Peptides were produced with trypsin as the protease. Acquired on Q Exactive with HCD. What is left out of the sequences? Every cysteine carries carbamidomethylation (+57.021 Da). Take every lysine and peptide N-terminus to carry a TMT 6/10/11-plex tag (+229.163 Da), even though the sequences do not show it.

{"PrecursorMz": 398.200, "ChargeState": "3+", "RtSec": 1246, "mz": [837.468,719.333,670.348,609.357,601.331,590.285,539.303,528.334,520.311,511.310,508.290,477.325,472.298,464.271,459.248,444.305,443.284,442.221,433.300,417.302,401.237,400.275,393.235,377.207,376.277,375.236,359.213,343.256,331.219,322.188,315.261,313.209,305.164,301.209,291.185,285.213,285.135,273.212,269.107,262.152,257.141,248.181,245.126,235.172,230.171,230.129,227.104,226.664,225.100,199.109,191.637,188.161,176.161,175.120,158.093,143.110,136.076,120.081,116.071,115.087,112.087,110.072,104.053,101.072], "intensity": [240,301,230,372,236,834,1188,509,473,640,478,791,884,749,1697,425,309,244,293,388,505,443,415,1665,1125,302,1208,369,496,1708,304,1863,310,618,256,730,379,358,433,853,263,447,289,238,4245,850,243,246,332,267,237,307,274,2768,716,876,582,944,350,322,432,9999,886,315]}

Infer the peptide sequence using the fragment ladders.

The precursor has m/z 398.200 and charge 3+, which gives a neutral mass of 1191.578 Da.

y ions, from the C-terminus, starting at water plus a proton (19.018):
y1 175.120: +156.102 = R
y2 322.188: +147.068 = F
y3 459.248: +137.060 = H
y4 590.285: +131.037 = M
y5 719.333: +129.048 = E
Subtracting the last y ion from MH+: 473.25 = tentatively D + E, or M(+15.99) + P, after taking off the terminal +229.16, order unknown

Result: [gap 473.25]EMHFR, incomplete where a mass is shown.

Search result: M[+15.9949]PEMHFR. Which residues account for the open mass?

The gap of 473.25 is [+229.1629]-M[+15.9949]P, calculated 473.251.
Calculated mass 1191.573 Da; observed 1191.578 Da.

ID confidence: 0.99
Interpreted peaks: y1+ (175.120) | y2+ (322.188) | y3+ (459.248) | y3++ (230.129) | y4+ (590.285) | y5+ (719.333) | b1+ (377.207) | y1-NH3+ (158.093) | y2-NH3+ (305.164) | y3-NH3+ (442.221) | b3-CH4SO+ (539.303) | b4-CH4SO+ (670.348) | int PE-CO (199.109) | int PE (227.104) | int HF-CO (257.141) | int MH (269.107) | int HF (285.135) | imm M (104.053) | imm H (110.072) | imm R-NH3 (112.087) | imm F (120.081) | intact tag (230.171)